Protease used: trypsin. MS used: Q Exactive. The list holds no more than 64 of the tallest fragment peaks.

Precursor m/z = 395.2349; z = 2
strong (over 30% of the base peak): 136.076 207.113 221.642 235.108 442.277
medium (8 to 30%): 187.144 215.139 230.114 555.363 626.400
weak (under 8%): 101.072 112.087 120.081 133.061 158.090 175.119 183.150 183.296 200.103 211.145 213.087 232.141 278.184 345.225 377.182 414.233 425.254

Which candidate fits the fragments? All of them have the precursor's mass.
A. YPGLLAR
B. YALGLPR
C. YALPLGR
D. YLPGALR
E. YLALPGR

The peptide is YALPLGR (C). b and y ions with a match: 2 for A, 7 for B, 9 for C, 2 for D and 5 for E.

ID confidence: 0.99
Fragment matches:
| m/z | ion |
|---|---|
| 112.087 | imm. R-NH3 |
| 136.076 | imm. Y |
| 158.090 | y1-NH3 |
| 175.119 | y1 |
| 183.150 | LP-CO internal |
| 207.113 | a2 |
| 211.145 | LP internal |
| 221.642 | y4(2+) |
| 232.141 | y2 |
| 235.108 | b2 |
| 278.184 | y5(2+) |
| 345.225 | y3 |
| 425.254 | y4-NH3 |
| 442.277 | y4 |
| 555.363 | y5 |
| 626.400 | y6 |